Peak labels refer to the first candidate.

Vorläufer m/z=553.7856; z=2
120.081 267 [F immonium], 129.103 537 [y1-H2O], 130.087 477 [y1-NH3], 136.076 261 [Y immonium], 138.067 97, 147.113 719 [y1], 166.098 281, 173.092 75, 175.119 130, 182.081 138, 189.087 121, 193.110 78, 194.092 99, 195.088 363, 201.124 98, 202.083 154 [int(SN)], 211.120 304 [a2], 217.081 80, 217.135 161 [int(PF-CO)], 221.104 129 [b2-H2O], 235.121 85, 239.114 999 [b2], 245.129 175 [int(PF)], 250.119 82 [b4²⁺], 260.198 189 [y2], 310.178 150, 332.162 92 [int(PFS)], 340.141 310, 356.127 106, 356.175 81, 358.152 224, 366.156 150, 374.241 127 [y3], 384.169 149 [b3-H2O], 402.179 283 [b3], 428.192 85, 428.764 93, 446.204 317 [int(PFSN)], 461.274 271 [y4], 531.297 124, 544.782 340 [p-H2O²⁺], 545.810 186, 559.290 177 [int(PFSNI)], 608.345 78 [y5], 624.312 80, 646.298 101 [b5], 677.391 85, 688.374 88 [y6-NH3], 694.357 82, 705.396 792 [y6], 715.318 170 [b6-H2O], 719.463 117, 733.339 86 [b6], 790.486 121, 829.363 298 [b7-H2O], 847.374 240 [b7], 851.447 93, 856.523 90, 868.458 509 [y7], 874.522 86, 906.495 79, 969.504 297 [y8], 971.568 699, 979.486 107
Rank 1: HTYPFSNIK - 0.99
Mods: none | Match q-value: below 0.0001 | Precursor neutral mass: 1105.557 Da | Order not shown by the fragments: none

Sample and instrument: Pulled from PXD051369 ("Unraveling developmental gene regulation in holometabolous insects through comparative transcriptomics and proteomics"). The sample under study is from Bombyx mori. Conditions of this sample: material: whole animal; time: pupa, day 3 post-pupation; stage: pupa. Protease used: trypsin. The fragmentation method was HCD, and the measurements were made on Orbitrap Exploris 480.